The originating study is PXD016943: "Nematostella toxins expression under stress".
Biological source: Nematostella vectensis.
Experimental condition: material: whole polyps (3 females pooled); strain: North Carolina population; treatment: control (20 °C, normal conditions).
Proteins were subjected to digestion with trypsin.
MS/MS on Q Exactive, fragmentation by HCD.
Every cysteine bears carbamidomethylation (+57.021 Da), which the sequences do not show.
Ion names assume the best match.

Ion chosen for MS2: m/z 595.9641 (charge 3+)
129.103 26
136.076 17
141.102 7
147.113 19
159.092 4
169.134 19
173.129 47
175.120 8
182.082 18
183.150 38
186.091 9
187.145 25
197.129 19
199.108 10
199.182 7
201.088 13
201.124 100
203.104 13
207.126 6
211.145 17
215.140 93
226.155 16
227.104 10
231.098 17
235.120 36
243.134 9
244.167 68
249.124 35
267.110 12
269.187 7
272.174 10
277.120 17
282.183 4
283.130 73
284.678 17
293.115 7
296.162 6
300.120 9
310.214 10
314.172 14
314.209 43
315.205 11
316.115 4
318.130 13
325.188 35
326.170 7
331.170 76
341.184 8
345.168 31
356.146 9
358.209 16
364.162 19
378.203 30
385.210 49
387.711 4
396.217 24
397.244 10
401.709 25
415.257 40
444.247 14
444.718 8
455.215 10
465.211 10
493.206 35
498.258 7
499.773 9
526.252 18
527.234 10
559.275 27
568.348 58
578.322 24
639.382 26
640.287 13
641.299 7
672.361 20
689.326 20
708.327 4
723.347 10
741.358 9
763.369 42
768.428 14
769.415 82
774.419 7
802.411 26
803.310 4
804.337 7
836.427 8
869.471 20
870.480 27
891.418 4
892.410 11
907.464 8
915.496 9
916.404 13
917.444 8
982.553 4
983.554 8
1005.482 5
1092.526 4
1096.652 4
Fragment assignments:
147.113  y1
244.167  y2
315.205  y3
444.247  y4
559.275  y5
672.361  y6
769.415  y7
385.210  y7++
983.554  y9
277.120  b2
129.103  y1-H2O
226.155  y2-H2O
249.124  a2
136.076  immonium Y
Suggested sequence: FEPHEYLTPIDEAPK, 99%
Modified residues: none | Chemical formula: C83H120N18O26 | Monoisotopic mass: 1784.8621 Da | Backbone bonds with an ion: 9 of 14 | Species: Nematostella vectensis | Neutral mass: 1784.870 Da | Residues the ladder does not order: F1-E2, P3-Y6, L7-T8